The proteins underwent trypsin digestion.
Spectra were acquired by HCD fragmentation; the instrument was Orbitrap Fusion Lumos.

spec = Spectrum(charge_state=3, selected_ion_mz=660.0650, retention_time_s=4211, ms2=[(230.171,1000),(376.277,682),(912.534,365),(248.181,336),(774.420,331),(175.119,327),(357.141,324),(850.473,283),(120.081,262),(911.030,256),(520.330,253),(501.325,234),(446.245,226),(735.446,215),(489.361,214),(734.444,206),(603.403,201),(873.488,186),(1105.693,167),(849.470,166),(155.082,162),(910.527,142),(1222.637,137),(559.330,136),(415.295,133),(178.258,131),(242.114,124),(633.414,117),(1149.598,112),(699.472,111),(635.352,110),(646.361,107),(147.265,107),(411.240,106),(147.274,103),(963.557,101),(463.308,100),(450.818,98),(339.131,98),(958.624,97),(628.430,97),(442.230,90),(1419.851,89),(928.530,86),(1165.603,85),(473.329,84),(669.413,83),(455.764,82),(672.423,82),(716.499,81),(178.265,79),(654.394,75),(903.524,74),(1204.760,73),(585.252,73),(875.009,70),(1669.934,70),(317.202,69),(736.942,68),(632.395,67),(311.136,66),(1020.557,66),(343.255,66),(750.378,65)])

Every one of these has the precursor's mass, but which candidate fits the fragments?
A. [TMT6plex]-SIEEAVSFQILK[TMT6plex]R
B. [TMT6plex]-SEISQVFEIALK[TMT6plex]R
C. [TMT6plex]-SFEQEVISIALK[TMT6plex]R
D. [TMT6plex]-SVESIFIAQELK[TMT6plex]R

Option B, [TMT6plex]-SEISQVFEIALK[TMT6plex]R. Matched b and y ions stand at 4 for A, 15 for B, 5 for C and 2 for D.

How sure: almost certain
Assignments: 120.081 -> immonium F, 175.119 -> y1, 230.171 -> intact tag, 317.202 -> b1, 415.295 -> y5++, 446.245 -> b2, 559.330 -> b3, 628.430 -> y3-NH3, 646.361 -> b4, 654.394 -> parent-NH3+++, 699.472 -> y4-NH3, 716.499 -> y4, 774.420 -> b5, 873.488 -> b6, 958.624 -> y6, 1020.557 -> b7, 1105.693 -> y7, 1149.598 -> b8, 1204.760 -> y8, 1419.851 -> y10